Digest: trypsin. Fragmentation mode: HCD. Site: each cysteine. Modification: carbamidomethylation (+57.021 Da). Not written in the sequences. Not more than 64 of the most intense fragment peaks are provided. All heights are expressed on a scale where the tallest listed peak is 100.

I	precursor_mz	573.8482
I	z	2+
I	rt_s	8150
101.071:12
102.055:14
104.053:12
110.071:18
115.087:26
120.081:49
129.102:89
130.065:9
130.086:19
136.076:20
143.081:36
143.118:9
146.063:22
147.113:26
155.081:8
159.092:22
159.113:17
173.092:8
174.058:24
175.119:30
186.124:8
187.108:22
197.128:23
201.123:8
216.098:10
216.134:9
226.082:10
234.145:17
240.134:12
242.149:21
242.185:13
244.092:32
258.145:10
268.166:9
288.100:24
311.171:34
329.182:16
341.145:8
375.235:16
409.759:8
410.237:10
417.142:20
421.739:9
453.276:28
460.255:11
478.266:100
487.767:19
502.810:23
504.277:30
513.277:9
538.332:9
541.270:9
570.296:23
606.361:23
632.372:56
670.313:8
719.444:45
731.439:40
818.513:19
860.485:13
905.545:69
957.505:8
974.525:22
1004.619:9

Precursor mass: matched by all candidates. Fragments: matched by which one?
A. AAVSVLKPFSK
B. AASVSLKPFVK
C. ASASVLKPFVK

Answer: A
Matched b and y ion counts: 15 for A, 8 for B and 2 for C.

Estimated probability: 0.99
Fragment matches: y4 = 478.266, y1-H2O = 129.102, y8 = 905.545, imm. F = 120.081, y6 = 719.444, b2 = 143.081, b4-H2O = 311.171, y8++ = 453.276, a2 = 115.087, y1 = 147.113, y9++ = 502.810, y5 = 606.361, internal VS = 187.108, b3 = 242.149, y7 = 818.513, y1-NH3 = 130.086, y2 = 234.145, internal VS-CO = 159.113, b4 = 329.182, b8-NH3++ = 375.235, internal LK = 242.185, internal AVS-H2O = 240.134, y4-H2O = 460.255, b5-H2O = 410.237, internal AVS = 258.145, y9 = 1004.619, y10++ = 538.332, y2-H2O = 216.134, y7++ = 409.759